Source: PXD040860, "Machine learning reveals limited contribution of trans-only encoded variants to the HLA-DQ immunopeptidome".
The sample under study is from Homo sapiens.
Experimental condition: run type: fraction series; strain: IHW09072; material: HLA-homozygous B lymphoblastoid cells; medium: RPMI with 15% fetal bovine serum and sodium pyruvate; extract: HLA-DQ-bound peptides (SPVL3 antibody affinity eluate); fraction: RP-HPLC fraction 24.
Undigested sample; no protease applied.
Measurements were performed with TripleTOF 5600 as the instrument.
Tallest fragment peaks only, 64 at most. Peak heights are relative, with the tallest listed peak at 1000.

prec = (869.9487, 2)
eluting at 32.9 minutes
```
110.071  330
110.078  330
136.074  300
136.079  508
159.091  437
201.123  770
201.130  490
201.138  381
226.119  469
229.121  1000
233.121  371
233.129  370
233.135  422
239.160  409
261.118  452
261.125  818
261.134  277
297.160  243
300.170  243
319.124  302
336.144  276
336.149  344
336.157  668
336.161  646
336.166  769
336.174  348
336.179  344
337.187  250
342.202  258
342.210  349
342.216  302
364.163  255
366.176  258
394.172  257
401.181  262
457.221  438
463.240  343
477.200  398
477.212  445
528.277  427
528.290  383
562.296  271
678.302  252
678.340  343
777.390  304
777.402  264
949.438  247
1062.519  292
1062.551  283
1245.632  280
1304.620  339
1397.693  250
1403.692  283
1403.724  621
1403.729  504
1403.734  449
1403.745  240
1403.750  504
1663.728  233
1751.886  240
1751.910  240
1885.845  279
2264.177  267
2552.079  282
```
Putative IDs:
  DIIWVNTPEHVVPYG (prob. 0.90)
PTMs: none
Molecular formula: C82H119N19O23
Intensity explained: 23%
Bonds covered: 4 of 14
From protein: Endothelin-1 (EDN1, P05305)
Precursor neutral mass: 1737.883 Da
Order not shown by the fragments: D1-I2, V5-V12, P13-G15
Annotated peaks:
* 336.157 = y3 +PYG
* 1397.693 = y12
* 229.121 = b2 +DI
* 342.202 = b3 +I
* 528.277 = b4 +W
* 1403.734 = b12
* 201.123 = a2
* 364.163 = PEH internal
* 366.176 = EHV internal
* 562.296 = PEHVV internal
* 110.071 = imm. H
* 136.074 = imm. Y
* 159.091 = imm. W